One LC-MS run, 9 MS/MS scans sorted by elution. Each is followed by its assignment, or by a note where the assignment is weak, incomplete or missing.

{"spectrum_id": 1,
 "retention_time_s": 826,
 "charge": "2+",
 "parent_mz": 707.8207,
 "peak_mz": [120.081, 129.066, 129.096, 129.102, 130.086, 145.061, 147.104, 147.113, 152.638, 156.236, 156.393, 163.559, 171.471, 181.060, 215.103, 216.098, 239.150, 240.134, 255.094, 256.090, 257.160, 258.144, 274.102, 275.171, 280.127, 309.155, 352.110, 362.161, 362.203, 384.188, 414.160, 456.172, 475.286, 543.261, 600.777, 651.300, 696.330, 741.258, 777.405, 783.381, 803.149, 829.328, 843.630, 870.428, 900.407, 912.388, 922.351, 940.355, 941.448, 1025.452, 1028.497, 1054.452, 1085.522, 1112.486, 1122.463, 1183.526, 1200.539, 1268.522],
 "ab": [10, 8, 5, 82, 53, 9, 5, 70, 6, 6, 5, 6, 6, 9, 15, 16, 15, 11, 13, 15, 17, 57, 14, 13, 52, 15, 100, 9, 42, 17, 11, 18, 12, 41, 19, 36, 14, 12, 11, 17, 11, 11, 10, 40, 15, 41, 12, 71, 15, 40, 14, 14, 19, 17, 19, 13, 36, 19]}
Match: KEESNGEGSLSQK + a sodium ion in place of a proton (+21.982 Da) (site open)
Confidence: probable, 90%
Measured neutral mass: 1413.627 Da
Ions assigned: y_1-H2O at 129.102, y_1-NH3 at 130.086, y_1 at 147.113, b_2-H2O at 240.134, y_2-H2O at 257.160, b_2 at 258.144, y_2 at 275.171, y_3 at 362.203, y_4 at 475.286, b_9-H2O at 922.351, b_9 at 940.355, b_11-H2O at 1122.463, b_12 at 1268.522

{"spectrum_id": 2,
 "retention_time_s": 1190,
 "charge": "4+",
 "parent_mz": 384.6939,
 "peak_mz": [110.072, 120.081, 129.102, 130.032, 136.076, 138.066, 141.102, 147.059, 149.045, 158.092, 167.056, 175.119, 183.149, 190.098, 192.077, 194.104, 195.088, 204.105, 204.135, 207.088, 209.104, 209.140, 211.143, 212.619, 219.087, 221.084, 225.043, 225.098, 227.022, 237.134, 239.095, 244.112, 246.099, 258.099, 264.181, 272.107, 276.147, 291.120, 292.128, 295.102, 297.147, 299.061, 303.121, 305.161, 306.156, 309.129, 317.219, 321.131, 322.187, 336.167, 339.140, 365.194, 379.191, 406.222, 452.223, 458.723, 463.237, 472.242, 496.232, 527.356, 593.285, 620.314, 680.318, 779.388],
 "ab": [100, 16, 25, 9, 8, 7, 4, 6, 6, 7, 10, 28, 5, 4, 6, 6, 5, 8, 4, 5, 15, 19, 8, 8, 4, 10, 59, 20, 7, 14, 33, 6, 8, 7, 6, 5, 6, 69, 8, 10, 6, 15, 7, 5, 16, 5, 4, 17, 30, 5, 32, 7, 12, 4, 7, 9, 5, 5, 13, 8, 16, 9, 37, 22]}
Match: HSNIPAHVSPC(pam)FR
Confidence: probable, 90%
Explained intensity: 55%
Measured neutral mass: 1534.746 Da
Ions assigned: Imm-H at 110.072, Imm-F at 120.081, y_1-NH3 at 158.092, y_1 at 175.119, internal-IP-CO at 183.149, b_2-H2O at 207.088, internal-AH at 209.104, internal-HV-CO at 209.140, internal-IP at 211.143, b_2 at 225.098, internal-HV at 237.134, internal-PC(pam)-CO at 244.112, internal-PC(pam) at 272.107, y_4++ at 297.147, y_2-NH3 at 305.161, y_7+++ at 306.156, b_3-H2O at 321.131, y_2 at 322.187, b_3 at 339.140, b_7++ at 379.191, b_4 at 452.223, y_7++ at 458.723, b_9-H2O++ at 463.237, b_9++ at 472.242, y_3 at 496.232, y_4 at 593.285, b_6 at 620.314, y_5 at 680.318, y_6 at 779.388

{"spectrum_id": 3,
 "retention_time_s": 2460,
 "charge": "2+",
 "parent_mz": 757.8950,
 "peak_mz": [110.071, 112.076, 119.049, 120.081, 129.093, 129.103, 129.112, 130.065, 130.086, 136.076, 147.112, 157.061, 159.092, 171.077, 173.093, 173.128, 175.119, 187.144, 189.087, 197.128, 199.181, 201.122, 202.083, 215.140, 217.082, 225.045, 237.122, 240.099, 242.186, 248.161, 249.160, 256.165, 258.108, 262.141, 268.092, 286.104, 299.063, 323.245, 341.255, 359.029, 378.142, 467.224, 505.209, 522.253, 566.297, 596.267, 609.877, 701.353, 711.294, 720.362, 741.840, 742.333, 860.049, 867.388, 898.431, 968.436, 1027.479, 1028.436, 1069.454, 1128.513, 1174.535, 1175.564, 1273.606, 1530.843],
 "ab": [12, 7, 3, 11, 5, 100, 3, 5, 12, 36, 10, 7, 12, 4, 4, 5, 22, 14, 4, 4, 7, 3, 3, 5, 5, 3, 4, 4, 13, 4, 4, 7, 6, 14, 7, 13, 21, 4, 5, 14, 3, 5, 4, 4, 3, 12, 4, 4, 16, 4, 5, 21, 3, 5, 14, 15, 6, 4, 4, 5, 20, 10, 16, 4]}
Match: LKVFEGVPTPYDK with a sodium ion in place of a proton (+21.982 Da) (unlocalised)
Confidence: probable, 90%
Measured neutral mass: 1513.775 Da
Ions assigned: Imm-F at 120.081, y_1-H2O at 129.103, y_1-NH3 at 130.086, Imm-Y at 136.076, y_1 at 147.112, b_2 at 242.186, y_2 at 262.141, b_3-H2O at 323.245, b_3 at 341.255, y_4 at 522.253, y_12++ at 701.353, y_6 at 720.362, y_9 at 1027.479, y_10 at 1174.535, y_11 at 1273.606

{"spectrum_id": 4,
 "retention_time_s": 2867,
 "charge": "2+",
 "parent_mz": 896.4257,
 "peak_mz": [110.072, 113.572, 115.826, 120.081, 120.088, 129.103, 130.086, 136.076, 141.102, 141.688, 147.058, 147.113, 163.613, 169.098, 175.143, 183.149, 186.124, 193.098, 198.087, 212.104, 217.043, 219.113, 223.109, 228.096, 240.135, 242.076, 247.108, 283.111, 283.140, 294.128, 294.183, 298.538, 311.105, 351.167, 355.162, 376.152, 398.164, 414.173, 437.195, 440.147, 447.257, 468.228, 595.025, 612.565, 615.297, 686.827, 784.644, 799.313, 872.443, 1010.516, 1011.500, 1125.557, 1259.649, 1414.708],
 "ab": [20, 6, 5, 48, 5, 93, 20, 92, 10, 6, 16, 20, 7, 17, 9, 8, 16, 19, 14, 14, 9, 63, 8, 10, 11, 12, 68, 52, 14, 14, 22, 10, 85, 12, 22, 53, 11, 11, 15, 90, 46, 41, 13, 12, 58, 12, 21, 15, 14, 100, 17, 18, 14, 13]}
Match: M(ox)YEVKDPNAIFC(pam)FK
Confidence: probable, 90%
Explained intensity: 62%
Measured neutral mass: 1790.837 Da
Ions assigned: Imm-F at 120.081, y_1-H2O at 129.103, y_1-NH3 at 130.086, Imm-Y at 136.076, y_1 at 147.113, internal-PN at 212.104, b_2-CH4SO at 247.108, a_2 at 283.111, internal-PNA at 283.140, y_2 at 294.183, b_2 at 311.105, b_3-CH4SO at 376.152, b_3 at 440.147, y_3 at 468.228, y_4 at 615.297, y_8 at 1010.516, y_9 at 1125.557

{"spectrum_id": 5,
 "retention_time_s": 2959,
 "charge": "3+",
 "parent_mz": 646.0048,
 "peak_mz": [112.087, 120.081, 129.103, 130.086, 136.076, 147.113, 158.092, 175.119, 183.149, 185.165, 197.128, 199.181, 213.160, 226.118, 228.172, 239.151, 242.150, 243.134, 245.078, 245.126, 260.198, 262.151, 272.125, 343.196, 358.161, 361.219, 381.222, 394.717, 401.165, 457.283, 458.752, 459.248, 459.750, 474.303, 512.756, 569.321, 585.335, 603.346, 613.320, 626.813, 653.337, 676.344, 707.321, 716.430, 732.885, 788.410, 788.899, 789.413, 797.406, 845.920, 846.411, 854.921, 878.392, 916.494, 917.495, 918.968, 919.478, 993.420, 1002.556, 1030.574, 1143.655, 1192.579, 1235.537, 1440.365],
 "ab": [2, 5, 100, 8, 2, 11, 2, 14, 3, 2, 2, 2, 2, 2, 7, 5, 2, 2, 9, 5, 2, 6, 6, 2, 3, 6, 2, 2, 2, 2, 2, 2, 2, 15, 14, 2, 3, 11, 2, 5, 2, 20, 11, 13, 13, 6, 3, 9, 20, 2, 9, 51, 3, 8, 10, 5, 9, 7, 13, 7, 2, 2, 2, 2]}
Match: VKDEIVLDGNDIELVSR + a sodium ion in place of a proton (+21.982 Da) (site open)
Confidence: probable, 90%
Measured neutral mass: 1934.993 Da
Ions assigned: Imm-R-NH3 at 112.087, y_1-NH3 at 158.092, y_1 at 175.119, internal-IV-CO at 185.165, internal-IV at 213.160, b_2 at 228.172, internal-EI at 243.134, internal-DE at 245.078, y_2-NH3 at 245.126, y_2 at 262.151, b_3 at 343.196, internal-DEI at 358.161, y_3 at 361.219, y_4 at 474.303, y_9++ at 512.756, y_5 at 603.346, y_11++ at 626.813, y_12++ at 676.344, y_6 at 716.430, y_13++ at 732.885, y_14-NH3++ at 788.899, y_14++ at 797.406, y_15-H2O++ at 845.920, y_15-NH3++ at 846.411, y_15++ at 854.921, y_16++ at 918.968

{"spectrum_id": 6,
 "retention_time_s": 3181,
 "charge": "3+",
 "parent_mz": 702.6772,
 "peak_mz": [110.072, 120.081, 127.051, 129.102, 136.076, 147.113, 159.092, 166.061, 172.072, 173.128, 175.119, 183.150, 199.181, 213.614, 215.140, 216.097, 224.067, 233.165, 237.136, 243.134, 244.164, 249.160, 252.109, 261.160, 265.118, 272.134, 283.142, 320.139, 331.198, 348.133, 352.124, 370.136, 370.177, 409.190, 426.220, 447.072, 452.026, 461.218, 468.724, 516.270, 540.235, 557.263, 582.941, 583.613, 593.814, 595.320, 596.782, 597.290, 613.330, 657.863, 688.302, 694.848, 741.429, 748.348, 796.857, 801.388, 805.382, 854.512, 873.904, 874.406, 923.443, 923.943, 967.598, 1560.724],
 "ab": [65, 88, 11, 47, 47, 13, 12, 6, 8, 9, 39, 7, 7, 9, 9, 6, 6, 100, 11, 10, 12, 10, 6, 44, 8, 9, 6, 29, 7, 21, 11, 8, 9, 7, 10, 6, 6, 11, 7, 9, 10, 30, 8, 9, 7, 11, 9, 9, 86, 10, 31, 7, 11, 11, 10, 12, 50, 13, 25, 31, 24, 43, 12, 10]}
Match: FIVHNTSELELLMMHNR + a sodium ion in place of a proton (+21.982 Da) (site open)
Confidence: probable, 90%
Organism: Arabidopsis thaliana
Measured neutral mass: 2105.010 Da
Ions assigned: Imm-H at 110.072, Imm-F at 120.081, y_1 at 175.119, y_3++ at 213.614, internal-LE-CO at 215.140, internal-NT at 216.097, a_2 at 233.165, internal-VH at 237.136, internal-LE at 243.134, internal-HN at 252.109, b_2 at 261.160, internal-E(na)L at 265.118, y_2-NH3 at 272.134, y_3-NH3 at 409.190, y_3 at 426.220, y_4-NH3 at 540.235, y_4 at 557.263, y_14+++ at 582.941, b_10++ at 596.782, y_5 at 688.302, y_12++ at 748.348, y_13-NH3++ at 796.857, y_6 at 801.388, y_13++ at 805.382, y_14++ at 873.904, y_14++ iso1 at 874.406, y_15++ at 923.443, y_15++ iso1 at 923.943

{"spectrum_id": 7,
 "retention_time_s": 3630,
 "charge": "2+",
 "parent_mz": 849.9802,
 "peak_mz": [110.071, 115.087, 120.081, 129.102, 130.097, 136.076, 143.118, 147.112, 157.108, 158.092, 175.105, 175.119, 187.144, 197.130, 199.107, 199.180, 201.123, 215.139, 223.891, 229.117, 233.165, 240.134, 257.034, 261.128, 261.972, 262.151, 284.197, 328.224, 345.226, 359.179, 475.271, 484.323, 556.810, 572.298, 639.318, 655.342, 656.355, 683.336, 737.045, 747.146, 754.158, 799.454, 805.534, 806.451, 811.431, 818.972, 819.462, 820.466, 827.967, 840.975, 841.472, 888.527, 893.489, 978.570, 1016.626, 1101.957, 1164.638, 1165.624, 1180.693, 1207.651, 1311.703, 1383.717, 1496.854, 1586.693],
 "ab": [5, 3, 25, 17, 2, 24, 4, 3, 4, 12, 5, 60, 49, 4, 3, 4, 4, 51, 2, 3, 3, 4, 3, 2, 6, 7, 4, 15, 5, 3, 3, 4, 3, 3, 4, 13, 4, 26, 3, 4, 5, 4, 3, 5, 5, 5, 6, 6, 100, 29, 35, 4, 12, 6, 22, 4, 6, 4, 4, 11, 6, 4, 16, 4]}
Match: TLLFGEKPVTVFGIR, carrying a sodium ion in place of a proton (+21.982 Da) at an undetermined site
Confidence: probable, 90%
Measured neutral mass: 1697.946 Da
Ions assigned: Imm-F at 120.081, y_1-H2O at 157.108, y_1-NH3 at 158.092, y_1 at 175.119, a_2 at 187.144, b_2-H2O at 197.130, internal-VT at 201.123, b_2 at 215.139, b_3 at 328.224, y_3 at 345.226, y_4-NH3 at 475.271, a_6 at 655.342, b_6 at 683.336, y_14++ at 799.454, b_7 at 811.431, parent-H2O++ at 840.975, parent-NH3++ at 841.472, y_8 at 888.527, y_9 at 1016.626

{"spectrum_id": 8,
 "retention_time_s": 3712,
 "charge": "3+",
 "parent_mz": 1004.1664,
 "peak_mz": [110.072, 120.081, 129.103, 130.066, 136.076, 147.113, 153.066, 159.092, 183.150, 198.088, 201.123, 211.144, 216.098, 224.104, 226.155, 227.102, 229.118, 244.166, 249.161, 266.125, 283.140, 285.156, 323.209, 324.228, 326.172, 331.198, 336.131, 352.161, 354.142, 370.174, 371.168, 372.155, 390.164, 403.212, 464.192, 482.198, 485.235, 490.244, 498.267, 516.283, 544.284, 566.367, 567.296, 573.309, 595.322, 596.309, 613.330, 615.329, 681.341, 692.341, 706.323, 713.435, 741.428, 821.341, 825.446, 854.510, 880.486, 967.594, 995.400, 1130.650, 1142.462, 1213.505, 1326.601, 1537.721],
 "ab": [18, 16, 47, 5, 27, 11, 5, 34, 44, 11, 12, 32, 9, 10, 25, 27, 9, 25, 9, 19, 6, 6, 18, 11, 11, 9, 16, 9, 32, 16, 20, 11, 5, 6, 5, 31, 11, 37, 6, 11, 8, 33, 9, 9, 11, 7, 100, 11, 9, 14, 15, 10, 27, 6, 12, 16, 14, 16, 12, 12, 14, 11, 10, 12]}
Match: TDHQPIKEGALGNIPIIAFC(pam)DTDSPMR
Confidence: uncertain, 40%
Measured neutral mass: 3009.477 Da
Ions assigned: Imm-H at 110.072, Imm-F at 120.081, internal-LGN at 285.156, internal-IPI at 324.228, b_3-H2O at 336.131, b_3 at 354.142, y_3 at 403.212, b_4-H2O at 464.192, b_4 at 482.198, y_4 at 490.244, b_12-H2O++ at 615.329, b_13++ at 681.341, b_6 at 692.341, y_6 at 706.323, y_7 at 821.341, y_8 at 995.400, y_9 at 1142.462, y_10 at 1213.505, y_11 at 1326.601

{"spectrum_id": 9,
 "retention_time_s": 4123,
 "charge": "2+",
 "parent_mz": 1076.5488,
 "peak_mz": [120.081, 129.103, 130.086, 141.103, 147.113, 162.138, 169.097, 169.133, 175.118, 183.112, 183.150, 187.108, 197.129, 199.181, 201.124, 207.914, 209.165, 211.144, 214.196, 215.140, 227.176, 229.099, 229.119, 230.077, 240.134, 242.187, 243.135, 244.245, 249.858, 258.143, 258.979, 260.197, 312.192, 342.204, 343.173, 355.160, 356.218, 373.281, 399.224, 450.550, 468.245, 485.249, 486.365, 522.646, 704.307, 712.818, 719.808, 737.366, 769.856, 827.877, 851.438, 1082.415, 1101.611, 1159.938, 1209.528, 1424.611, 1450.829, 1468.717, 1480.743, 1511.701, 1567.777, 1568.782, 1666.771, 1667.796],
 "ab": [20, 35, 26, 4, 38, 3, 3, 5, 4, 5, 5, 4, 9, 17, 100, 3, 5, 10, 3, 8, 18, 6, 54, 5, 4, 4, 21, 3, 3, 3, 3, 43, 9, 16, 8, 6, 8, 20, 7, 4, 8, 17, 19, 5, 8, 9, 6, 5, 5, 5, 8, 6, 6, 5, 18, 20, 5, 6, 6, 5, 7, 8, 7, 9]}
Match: DILGSVGAETEDSQIELLLK plus a sodium ion in place of a proton (+21.982 Da), site not determined
Confidence: probable, 90%
Measured neutral mass: 2151.083 Da
Ions assigned: y_1-H2O at 129.103, y_1-NH3 at 130.086, y_1 at 147.113, internal-SV-H2O at 169.097, internal-SV at 187.108, internal-IL-CO at 199.181, a_2 at 201.124, internal-IE-CO at 215.140, internal-IL at 227.176, b_2 at 229.119, internal-LGS-H2O at 240.134, y_2-H2O at 242.187, internal-IE at 243.135, internal-LGS at 258.143, y_2 at 260.197, b_3 at 342.204, internal-IEL at 356.218, y_3 at 373.281, b_4 at 399.224, b_5-H2O at 468.245, y_4 at 486.365, b_12 at 1209.528, b_14 at 1424.611, y_14 at 1567.777, y_14 iso1 at 1568.782

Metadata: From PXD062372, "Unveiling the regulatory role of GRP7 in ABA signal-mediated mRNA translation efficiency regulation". Biological source: Arabidopsis thaliana. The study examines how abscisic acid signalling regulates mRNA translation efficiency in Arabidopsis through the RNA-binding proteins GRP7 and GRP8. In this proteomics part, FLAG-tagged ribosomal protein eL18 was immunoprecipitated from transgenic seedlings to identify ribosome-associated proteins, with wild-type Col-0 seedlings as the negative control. Anti-FLAG immunoprecipitation from three-day-old seedlings; elution in SDS buffer, Coomassie gel, in-gel DTT reduction, iodoacetamide alkylation, trypsin digestion, acetonitrile peptide extraction; nanoLC-MS/MS on Q Exactive. Digestion was done with trypsin. Fragmentation = HCD.